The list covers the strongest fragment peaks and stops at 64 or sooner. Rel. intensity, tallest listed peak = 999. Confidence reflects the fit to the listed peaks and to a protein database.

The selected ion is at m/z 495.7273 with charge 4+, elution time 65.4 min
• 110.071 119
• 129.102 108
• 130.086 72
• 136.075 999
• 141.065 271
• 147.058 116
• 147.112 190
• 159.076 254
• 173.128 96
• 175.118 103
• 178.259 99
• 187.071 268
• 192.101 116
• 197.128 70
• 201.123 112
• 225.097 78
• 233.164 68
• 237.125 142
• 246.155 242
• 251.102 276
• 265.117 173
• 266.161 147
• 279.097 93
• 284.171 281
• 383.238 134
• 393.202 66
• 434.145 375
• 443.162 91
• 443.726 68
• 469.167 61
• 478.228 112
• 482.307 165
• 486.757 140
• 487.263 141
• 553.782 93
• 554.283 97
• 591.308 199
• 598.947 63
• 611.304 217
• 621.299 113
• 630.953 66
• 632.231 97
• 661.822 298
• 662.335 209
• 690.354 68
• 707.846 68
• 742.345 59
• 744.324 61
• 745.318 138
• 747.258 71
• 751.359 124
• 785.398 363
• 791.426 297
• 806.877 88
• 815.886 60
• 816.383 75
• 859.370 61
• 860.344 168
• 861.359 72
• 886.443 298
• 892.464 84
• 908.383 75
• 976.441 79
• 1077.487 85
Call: ADYESHN[+0.9840]LYTC[+71.0371]EVVHK
Probability correct: 85%
Could also be: -
Ions assigned:
• 110.071 119 (immonium H)
• 129.102 108 (y1-H2O)
• 130.086 72 (y1-NH3)
• 136.075 999 (immonium Y)
• 141.065 271 (none)
• 147.058 116 (none)
• 147.112 190 (y1)
• 159.076 254 (a2)
• 173.128 96 (none)
• 175.118 103 (none)
• 178.259 99 (none)
• 187.071 268 (b2)
• 192.101 116 (none)
• 197.128 70 (none)
• 201.123 112 (none)
• 225.097 78 (none)
• 233.164 68 (none)
• 237.125 142 (none)
• 246.155 242 (none)
• 251.102 276 (none)
• 265.117 173 (none)
• 266.161 147 (y2-H2O)
• 279.097 93 (none)
• 284.171 281 (y2)
• 383.238 134 (y3)
• 393.202 66 (y6 2+)
• 434.145 375 (none)
• 443.162 91 (none)
• 443.726 68 (y7 2+)
• 469.167 61 (internal ESHN[+0.9840])
• 478.228 112 (none)
• 482.307 165 (y4)
• 486.757 140 (none)
• 487.263 141 (none)
• 553.782 93 (none)
• 554.283 97 (none)
• 591.308 199 (none)
• 598.947 63 (none)
• 611.304 217 (none)
• 621.299 113 (none)
• 630.953 66 (none)
• 632.231 97 (none)
• 661.822 298 (none)
• 662.335 209 (none)
• 690.354 68 (none)
• 707.846 68 (y11 2+)
• 742.345 59 (y12-H2O 2+)
• 744.324 61 (none)
• 745.318 138 (none)
• 747.258 71 (none)
• 751.359 124 (y12 2+)
• 785.398 363 (y6)
• 791.426 297 (none)
• 806.877 88 (y13-H2O 2+)
• 815.886 60 (y13 2+)
• 816.383 75 (y13 2+ isotope)
• 859.370 61 (none)
• 860.344 168 (none)
• 861.359 72 (none)
• 886.443 298 (y7)
• 892.464 84 (none)
• 908.383 75 (b15-H2O 2+)
• 976.441 79 (none)
• 1077.487 85 (none)

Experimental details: Sample details: organism: Saccharomyces cerevisiae. Protein cleavage by trypsin. Ions fragmented via HCD.